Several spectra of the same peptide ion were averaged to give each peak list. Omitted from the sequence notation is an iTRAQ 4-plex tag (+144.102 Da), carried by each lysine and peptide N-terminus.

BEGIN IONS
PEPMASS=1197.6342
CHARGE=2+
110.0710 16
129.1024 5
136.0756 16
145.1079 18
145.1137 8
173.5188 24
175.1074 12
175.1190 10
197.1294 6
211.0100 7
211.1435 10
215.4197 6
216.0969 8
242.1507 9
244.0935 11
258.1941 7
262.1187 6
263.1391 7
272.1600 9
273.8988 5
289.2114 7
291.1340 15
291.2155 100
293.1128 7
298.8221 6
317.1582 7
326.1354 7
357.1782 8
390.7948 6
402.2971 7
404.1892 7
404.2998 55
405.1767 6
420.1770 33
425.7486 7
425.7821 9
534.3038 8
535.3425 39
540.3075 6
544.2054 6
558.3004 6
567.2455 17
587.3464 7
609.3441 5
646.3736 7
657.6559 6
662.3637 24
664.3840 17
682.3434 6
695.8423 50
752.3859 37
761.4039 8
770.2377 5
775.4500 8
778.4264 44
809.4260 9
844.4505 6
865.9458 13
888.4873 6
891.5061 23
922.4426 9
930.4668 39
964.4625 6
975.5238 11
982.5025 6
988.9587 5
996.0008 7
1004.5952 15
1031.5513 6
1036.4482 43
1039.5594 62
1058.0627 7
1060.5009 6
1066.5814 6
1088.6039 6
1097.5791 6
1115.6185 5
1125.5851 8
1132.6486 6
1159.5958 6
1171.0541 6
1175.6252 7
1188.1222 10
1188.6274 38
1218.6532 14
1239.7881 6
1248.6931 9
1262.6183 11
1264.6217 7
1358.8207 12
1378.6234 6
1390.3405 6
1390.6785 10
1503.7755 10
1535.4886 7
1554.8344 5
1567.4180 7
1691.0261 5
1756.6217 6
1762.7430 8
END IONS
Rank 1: GDSMTREDLLQLLNEMLK (99%)
Elemental formula: C96[13C]6H176N26[15N]2O33S2
Monoisotopic mass: 2393.2538 Da
Fragment annotation: cleaved tag 145.11, int(NE-CO) 216.10, int(LQ) 242.15, int(NE) 244.09, y1 291.22, b2 317.16, int(LNE) 357.18, b3 404.19, y2 404.30, y3 535.34, y4-H2O 646.37, y4 664.38, b11++ 695.84, b12++ 752.39, y5-NH3 761.40, y5 778.43, b14++ 865.95, y6 891.51, b15++ 930.47, y7 1004.60, b8 1036.45, y16++ 1039.56, y8-NH3 1115.62, y8 1132.65, precursor-H2O++ 1188.63, b10 1262.62, y10 1358.82, b11 1390.68, b12 1503.78

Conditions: Species of origin: Plasmodium falciparum. Fragmentation technique: HCD.